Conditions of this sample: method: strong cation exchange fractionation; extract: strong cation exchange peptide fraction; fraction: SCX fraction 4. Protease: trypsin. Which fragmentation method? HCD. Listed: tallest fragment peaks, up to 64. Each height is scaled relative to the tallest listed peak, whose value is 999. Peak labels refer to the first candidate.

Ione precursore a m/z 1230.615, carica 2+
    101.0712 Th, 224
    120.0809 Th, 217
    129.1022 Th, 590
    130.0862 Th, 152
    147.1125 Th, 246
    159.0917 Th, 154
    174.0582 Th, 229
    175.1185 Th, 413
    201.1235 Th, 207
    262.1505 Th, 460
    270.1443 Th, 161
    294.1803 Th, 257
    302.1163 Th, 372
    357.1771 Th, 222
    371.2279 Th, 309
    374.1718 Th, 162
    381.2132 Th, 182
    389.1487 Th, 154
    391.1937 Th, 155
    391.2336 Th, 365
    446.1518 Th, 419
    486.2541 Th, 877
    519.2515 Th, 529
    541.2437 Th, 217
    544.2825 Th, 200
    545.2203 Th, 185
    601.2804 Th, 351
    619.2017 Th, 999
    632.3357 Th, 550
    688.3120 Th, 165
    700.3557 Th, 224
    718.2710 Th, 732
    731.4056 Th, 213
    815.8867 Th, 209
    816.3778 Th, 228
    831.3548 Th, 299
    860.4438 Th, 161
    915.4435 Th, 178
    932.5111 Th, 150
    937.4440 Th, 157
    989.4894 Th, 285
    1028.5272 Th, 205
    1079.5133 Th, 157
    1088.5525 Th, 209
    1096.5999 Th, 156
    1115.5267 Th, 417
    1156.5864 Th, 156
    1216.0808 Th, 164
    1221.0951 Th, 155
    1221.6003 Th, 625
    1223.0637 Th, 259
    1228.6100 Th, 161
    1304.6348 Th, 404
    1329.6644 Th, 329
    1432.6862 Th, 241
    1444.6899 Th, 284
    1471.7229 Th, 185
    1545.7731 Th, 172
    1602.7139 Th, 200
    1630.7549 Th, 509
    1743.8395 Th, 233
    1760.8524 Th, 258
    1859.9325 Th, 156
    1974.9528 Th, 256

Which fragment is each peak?
101.0712 Imm-Q; 175.1185 y1; 262.1505 y2; 371.2279 b3; 374.1718 y3-NH3; 391.1937 y3; 486.2541 b4; 519.2515 y4; 601.2804 b5; 632.3357 y5; 700.3557 b6; 731.4056 y6; 860.4438 y7; 915.4435 b8; 989.4894 y8; 1028.5272 b9; 1088.5525 y9; 1156.5864 b10; 1221.6003 precursor-H2O 2+; 1304.6348 y11; 1432.6862 y12; 1471.7229 b13; 1545.7731 y13; 1743.8395 y15-NH3; 1760.8524 y15; 1859.9325 y16; 1974.9528 y17

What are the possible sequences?
KLEN[Deamidated]DVSQLQSEVEEVIQESR
Estimated probability: 90%
Alternative assignments: none

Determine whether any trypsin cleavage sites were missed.
After K1; 1 in total.

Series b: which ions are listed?
b3, b4, b5, b6, b8, b9, b10 and b13.

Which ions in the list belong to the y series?
y1, y2, y3, y4, y5, y6, y7, y8, y9, y11, y12, y13, y15, y16 and y17.